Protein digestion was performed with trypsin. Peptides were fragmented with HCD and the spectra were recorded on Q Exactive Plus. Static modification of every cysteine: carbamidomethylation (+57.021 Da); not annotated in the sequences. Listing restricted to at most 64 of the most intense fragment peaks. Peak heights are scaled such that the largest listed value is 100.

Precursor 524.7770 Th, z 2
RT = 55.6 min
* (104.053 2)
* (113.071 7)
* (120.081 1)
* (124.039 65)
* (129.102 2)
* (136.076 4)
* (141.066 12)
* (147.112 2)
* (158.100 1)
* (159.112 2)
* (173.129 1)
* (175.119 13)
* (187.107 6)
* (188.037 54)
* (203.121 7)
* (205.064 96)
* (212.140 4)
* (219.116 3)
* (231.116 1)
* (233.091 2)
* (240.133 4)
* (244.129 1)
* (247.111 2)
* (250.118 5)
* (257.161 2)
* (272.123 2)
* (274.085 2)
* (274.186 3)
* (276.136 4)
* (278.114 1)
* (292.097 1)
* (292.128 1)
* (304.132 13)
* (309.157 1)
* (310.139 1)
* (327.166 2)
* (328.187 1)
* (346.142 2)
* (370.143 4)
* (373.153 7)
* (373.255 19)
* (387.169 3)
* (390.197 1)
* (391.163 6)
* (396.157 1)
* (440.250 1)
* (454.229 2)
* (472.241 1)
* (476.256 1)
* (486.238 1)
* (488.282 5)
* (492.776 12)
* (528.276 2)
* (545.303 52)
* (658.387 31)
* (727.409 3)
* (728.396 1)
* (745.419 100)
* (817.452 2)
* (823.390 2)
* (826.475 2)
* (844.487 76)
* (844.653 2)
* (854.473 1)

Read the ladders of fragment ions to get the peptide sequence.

The precursor ion (m/z 524.7770, charge 2+) has a neutral mass of 1047.539 Da.

Reading from the C-terminal end, the y series starts at water plus a proton (19.018):
y1 175.119: +156.101 = R
y2 274.186: +99.067 = V
y3 373.255: +99.069 = V
y4 488.282: +115.027 = D
y5 545.303: +57.021 = G
y6 658.387: +113.084 = L/I
y7 745.419: +87.032 = S
y8 844.487: +99.068 = V
MH+ - last y ion: 204.06 = a gap, perhaps G + M(+15.99)

Beginning at a proton (1.007), read the b ions from the N-terminus:
b2 205.064: +204.057 = a gap, perhaps G + M(+15.99)
b3 304.132: +99.068 = V
b4 391.163: +87.031 = S

Result: [204.057]VSLGDVVR, incomplete where a mass is shown. Each L may be isoleucine.

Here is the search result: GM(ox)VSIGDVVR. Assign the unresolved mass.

GM(ox) weighs 204.057, for the gap of 204.057.
Calculated mass 1047.538 Da; observed 1047.539 Da.

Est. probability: 0.99
Fragment assignments:
* 175.119 = y(1)
* 274.186 = y(2)
* 373.255 = y(3)
* 488.282 = y(4)
* 545.303 = y(5)
* 658.387 = y(6)
* 745.419 = y(7)
* 844.487 = y(8)
* 205.064 = b(2)
* 304.132 = b(3)
* 391.163 = b(4)
* 257.161 = y(2)-NH3
* 528.276 = y(5)-NH3
* 727.409 = y(7)-H2O
* 728.396 = y(7)-NH3
* 826.475 = y(8)-H2O
* 141.066 = b(2)-CH4SO
* 240.133 = b(3)-CH4SO
* 327.166 = b(4)-CH4SO
* 373.153 = b(4)-H2O
* 440.250 = b(5)-CH4SO
* 486.238 = b(5)-H2O
* 276.136 = a(3)
* 492.776 = p-CH4SO 2+
* 159.112 = internal-VS-CO
* 187.107 = internal-VS
* 219.116 = internal-M(ox)V-CO
* 247.111 = internal-M(ox)V
* 272.123 = internal-GDV
* 104.053 = M immonium